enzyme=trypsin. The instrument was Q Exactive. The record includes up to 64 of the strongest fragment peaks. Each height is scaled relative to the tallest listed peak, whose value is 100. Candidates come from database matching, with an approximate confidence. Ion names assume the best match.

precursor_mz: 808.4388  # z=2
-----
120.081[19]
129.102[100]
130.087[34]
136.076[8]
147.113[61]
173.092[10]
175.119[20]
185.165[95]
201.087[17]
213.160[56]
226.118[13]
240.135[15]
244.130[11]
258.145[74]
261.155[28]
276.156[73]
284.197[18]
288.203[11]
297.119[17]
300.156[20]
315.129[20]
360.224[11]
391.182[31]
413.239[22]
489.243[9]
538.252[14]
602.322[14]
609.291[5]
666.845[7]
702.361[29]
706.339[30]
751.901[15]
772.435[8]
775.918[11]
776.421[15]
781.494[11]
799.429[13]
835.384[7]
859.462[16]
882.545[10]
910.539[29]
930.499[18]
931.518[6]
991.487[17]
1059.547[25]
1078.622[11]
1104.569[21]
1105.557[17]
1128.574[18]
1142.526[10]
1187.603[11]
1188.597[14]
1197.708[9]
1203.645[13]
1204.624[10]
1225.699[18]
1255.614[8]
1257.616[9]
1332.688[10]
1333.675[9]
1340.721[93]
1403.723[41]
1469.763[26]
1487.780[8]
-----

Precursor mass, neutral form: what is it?
Result 1614.863 Da; calc: (m/z − 1.00728) × 2.

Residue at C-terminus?
Lysine, i.e. K.

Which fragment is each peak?
* 147.113 = y1
* 276.156 = y2
* 391.182 = y3
* 538.252 = y4
* 609.291 = y5
* 706.339 = y6
* 835.384 = y7
* 991.487 = y8
* 1104.569 = y9
* 1203.645 = y10
* 602.322 = y10^2
* 1332.688 = y11
* 666.845 = y11^2
* 1403.723 = y12
* 702.361 = y12^2
* 751.901 = y13^2
* 213.160 = b2
* 284.197 = b3
* 413.239 = b4
* 781.494 = b7
* 910.539 = b8
* 1078.622 = b10
* 1225.699 = b11
* 1340.721 = b12
* 1469.763 = b13
* 129.102 = y1-18
* 130.087 = y1-17
* 258.145 = y2-18
* 185.165 = a2
* 882.545 = a8
* 1197.708 = a11
* 799.429 = prec-18^2
* 173.092 = internal AE-28
* 201.087 = internal AE
* 300.156 = internal VAE
* 120.081 = Imm-F

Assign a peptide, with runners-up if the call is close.
LVAEVLREPAFDEK (99%)